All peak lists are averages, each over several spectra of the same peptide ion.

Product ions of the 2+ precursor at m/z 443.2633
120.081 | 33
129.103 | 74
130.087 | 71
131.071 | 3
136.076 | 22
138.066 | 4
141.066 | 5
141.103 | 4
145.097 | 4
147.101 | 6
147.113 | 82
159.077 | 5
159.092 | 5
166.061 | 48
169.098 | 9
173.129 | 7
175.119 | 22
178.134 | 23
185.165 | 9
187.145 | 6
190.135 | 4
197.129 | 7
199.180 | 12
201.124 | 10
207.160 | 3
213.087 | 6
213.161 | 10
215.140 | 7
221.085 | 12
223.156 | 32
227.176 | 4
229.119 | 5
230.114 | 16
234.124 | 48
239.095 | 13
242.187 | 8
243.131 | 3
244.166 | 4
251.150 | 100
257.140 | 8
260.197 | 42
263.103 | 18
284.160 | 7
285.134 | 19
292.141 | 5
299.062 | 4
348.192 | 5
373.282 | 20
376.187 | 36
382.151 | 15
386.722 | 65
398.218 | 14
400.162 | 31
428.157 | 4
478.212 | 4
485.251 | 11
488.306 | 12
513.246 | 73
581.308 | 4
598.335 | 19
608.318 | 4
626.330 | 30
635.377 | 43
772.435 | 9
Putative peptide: LHFDILK - confident
Chemical formula: C43H68N10O10
Theoretical neutral mass: 884.5120 Da
Explained intensity: 71%
Bonds covered: 6 of 6
Residues the ladder does not order: none
Assignments:
147.11  y1
260.20  y2
373.28  y3
488.31  y4
635.38  y5
772.44  y6
386.72  y6++
251.15  b2
398.22  b3
513.25  b4
626.33  b5
129.10  y1-H2O
130.09  y1-NH3
242.19  y2-H2O
608.32  b5-H2O
223.16  a2
485.25  a4
598.34  a5
199.18  internal-IL-CO
201.12  internal-DI-CO
227.18  internal-IL
229.12  internal-DI
257.14  internal-HF-CO
263.10  internal-FD
285.13  internal-HF
376.19  internal-FDI
400.16  internal-HFD
120.08  F immonium

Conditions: Sampled organism(s): Escherichia coli. Note that fragmentation was by HCD.